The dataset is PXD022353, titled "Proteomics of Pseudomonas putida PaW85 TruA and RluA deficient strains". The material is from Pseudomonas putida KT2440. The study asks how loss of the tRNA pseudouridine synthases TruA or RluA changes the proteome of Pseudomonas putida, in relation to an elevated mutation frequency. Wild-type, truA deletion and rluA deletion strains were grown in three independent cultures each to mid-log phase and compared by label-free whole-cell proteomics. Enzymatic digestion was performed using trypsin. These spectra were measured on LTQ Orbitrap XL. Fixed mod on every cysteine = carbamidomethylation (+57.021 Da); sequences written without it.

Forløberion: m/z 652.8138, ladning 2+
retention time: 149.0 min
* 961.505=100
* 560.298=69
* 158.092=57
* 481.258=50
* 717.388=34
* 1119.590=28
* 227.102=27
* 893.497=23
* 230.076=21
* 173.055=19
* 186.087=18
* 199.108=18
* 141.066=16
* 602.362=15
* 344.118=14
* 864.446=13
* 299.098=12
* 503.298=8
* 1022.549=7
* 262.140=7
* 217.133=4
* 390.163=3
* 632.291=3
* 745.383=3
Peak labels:
503.30	y4
602.36	y5 +V
717.39	y6 +D
864.45	y7 +F
961.51	y8 +P
481.26	y8++
173.06	b2 +DG
230.08	b3 +G
344.12	b4 +N
158.09	y1-NH3
What it could be:
  DGGNPFDVNLTR, 99%
Modifications: none
Molecular formula: C55H85N17O20
Intensity explained: 58%
Bonds covered: 7 of 11
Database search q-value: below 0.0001
Protein's organism: Pseudomonas putida
Precursor neutral mass: 1303.613 Da
Stretches of unproven order: D1-G2, N9-R12